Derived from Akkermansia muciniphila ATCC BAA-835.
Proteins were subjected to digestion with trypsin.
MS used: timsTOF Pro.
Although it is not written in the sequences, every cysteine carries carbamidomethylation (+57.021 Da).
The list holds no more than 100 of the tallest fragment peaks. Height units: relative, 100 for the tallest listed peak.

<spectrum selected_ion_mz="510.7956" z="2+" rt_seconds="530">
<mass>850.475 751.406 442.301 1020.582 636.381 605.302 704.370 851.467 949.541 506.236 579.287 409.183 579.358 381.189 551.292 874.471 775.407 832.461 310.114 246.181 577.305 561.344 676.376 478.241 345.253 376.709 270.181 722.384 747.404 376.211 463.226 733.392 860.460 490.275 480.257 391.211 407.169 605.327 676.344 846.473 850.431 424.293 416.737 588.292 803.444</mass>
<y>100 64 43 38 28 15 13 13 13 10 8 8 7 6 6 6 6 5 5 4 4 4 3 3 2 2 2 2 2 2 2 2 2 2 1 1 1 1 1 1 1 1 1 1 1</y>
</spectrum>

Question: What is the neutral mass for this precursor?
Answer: From (m/z − 1.00728) × 2 we get 1019.577 Da.

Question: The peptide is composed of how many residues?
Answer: The peptide is 10 residues long.

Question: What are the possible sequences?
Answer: {"AVVDGHPVVK": "99%"}

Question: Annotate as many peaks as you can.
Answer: 246.181 is y2, 270.181 is b3, 310.114 is internal-DGH, 345.253 is y3, 376.211 is y7++, 407.169 is internal-DGHP, 409.183 is internal-VDGH, 416.737 is y8-H2O++, 424.293 is y4-H2O, 442.301 is y4, 551.292 is a6, 579.287 is b6, 579.358 is y5, 636.381 is y6, 676.344 is b7, 733.392 is y7-H2O, 751.406 is y7, 775.407 is b8, 832.461 is y8-H2O, 850.475 is y8, 874.471 is b9, 949.541 is y9, 1020.582 is precursor

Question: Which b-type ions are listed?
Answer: b3, b6, b7, b8 and b9.

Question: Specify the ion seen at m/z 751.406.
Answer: At m/z 751.406: y7, corresponding to the last 7 residues (DGHPVVK), charge 1+.

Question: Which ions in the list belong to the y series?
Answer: y2, y3, y4, y5, y6, y7, y8 and y9.

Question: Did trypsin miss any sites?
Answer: There are none.